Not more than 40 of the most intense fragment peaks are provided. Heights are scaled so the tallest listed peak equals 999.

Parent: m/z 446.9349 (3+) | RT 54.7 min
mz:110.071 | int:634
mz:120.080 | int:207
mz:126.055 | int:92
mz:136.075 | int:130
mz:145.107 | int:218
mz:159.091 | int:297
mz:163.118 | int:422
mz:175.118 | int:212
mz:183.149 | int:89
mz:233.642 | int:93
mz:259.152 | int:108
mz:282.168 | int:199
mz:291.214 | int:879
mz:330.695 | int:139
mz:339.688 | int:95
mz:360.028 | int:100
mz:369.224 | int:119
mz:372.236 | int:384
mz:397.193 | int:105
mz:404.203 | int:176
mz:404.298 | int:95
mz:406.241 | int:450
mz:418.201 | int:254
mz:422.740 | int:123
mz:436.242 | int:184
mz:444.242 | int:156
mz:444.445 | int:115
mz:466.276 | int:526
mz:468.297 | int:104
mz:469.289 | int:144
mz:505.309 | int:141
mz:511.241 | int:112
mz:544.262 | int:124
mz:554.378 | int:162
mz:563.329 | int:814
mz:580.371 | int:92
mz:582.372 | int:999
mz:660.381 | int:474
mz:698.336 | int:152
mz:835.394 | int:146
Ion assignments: 175.118 y1 +R, 369.224 y3 +PP, 466.276 y4 +P, 233.642 y4^2+, 563.329 y5 +P, 282.168 y5^2+, 660.381 y6 +P, 330.695 y6^2+, 259.152 b1 +[+144.1021]-N, 372.236 b2 +L, 469.289 b3 +P, 582.372 b4 +L, 554.378 a4
Peptide: [+144.1021]-NLPLPPPPPPR
Confidence: 99%
PTMs: an iTRAQ 4-plex tag on the N-terminus
Chemical formula: C61[13C]3H103N16[15N]O14
Precursor error: -8.4 ppm
Share of listed intensity explained: 43%
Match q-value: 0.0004
Taxon: Homo sapiens
Neutral mass: 1337.783 Da
Residues whose order the peaks leave open: none

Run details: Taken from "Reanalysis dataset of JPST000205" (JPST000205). Material from Homo sapiens was analysed. Recorded for this sample: strain: HCT116; material: cells; health: colorectal cancer; itraq mix: metastatic clone (116, 117) vs non-metastatic parent clone (114, 115). Protease for the digest: trypsin. MS used: LTQ Orbitrap Velos.